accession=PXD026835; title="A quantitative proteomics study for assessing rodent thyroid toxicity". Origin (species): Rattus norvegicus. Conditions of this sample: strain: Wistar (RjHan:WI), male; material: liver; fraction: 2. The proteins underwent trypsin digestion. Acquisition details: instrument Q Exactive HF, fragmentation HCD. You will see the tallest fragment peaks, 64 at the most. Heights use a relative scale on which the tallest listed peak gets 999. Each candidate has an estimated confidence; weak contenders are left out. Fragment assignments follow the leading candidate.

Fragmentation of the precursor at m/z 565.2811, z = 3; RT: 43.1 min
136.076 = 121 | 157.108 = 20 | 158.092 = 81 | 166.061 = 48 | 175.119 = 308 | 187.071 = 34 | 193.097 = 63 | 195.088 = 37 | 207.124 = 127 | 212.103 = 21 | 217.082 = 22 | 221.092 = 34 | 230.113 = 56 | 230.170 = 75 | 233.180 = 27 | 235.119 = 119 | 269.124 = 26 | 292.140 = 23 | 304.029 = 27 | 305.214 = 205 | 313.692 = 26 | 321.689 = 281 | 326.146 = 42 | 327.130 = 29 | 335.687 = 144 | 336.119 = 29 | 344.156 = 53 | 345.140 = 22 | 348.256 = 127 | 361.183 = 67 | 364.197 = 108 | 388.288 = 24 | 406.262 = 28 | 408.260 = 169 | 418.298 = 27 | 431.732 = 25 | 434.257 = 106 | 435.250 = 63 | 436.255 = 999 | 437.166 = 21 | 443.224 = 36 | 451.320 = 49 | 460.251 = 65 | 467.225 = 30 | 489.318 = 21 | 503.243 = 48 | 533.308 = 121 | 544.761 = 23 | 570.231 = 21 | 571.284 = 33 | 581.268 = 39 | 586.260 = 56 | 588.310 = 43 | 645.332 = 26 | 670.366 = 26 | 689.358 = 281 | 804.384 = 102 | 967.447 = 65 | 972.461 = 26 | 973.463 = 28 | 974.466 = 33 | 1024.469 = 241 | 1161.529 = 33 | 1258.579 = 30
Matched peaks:
| m/z | ion |
|---|---|
| 175.119 | y1 |
| 361.183 | y3 |
| 460.251 | y4 |
| 588.310 | y5 |
| 689.358 | y6 |
| 804.384 | y7 |
| 967.447 | y8 |
| 1024.469 | y9 |
| 1161.529 | y10 |
| 581.268 | y10++ |
| 1258.579 | y11 |
| 436.255 | b1 |
| 533.308 | b2 |
| 670.366 | b3 |
| 335.687 | b3++ |
| 364.197 | b4++ |
| 503.243 | b6++ |
| 157.108 | y1-H2O |
| 158.092 | y1-NH3 |
| 344.156 | y3-NH3 |
| 443.224 | y4-NH3 |
| 571.284 | y5-NH3 |
| 544.761 | b7-H2O++ |
| 408.260 | a1 |
| 187.071 | int GE |
| 193.097 | int GY-CO |
| 195.088 | int HG |
| 207.124 | int PH-CO |
| 212.103 | int TQ-H2O |
| 217.082 | int DT |
| 221.092 | int GY |
| 230.113 | int TQ |
| 235.119 | int PH |
| 292.140 | int PHG |
| 327.130 | int DTQ-H2O |
| 336.119 | int GYD |
| 345.140 | int DTQ |
| 437.166 | int GYDT |
| 570.231 | int PHGYD |
| 136.076 | Imm-Y |
| 305.214 | tag ion |
Proposed sequence: [+304.2071]-MPHGYDTQVGER - 99%
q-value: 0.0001; Protein's organism: Rattus norvegicus; Neutral mass: 1692.821 Da; Order not shown by the fragments: G10-E11